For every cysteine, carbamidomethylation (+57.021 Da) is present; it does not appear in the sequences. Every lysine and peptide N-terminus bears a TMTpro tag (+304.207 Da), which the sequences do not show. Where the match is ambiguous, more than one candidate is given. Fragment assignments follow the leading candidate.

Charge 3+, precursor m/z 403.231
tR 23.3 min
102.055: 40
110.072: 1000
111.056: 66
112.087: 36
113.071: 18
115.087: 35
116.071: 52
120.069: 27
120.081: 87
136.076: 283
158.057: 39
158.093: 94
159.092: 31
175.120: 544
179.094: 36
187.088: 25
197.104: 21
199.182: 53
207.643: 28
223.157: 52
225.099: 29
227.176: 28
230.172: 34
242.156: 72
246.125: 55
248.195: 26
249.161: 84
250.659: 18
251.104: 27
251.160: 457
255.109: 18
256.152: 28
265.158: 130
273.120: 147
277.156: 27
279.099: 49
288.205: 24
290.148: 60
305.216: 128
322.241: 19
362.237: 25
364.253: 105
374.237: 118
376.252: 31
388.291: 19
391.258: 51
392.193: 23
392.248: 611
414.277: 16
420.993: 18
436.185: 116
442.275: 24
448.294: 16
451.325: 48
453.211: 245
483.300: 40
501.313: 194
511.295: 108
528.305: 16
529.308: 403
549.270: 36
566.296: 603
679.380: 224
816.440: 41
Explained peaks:
| m/z | ion |
|---|---|
| 175.120 | y1 |
| 290.148 | y2 |
| 453.211 | y3 |
| 566.296 | y4 |
| 679.380 | y5 |
| 816.440 | y6 |
| 392.248 | b1 |
| 529.308 | b2 |
| 265.158 | b2^2 |
| 158.093 | y1-NH3 |
| 273.120 | y2-NH3 |
| 436.185 | y3-NH3 |
| 549.270 | y4-NH3 |
| 511.295 | b2-H2O |
| 256.152 | b2-H2O^2 |
| 364.253 | a1 |
| 501.313 | a2 |
| 199.182 | internal IL-CO |
| 227.176 | internal IL |
| 249.161 | internal LY-CO |
| 251.104 | internal YD-CO |
| 277.156 | internal LY |
| 279.099 | internal YD |
| 110.072 | immonium H |
| 112.087 | immonium R-NH3 |
| 136.076 | immonium Y |
| 305.216 | tag ion |
Rank 1: SHILYDR (high, 99%)
Calculated mass: 1206.6682 Da | Backbone bonds with an ion: 6 of 6 | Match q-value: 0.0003 | Protein: ATPase WRNIP1 (Wrnip1, Q91XU0) | Residues: 483-489 | Protein's organism: Mus musculus | Observed mass: 1206.671 Da

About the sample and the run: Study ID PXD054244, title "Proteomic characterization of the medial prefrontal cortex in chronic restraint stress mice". The sample was sourced from Mus musculus. Sample details: material: medial prefrontal cortex. For digestion, trypsin was used. MS/MS acquired on Orbitrap Fusion Lumos.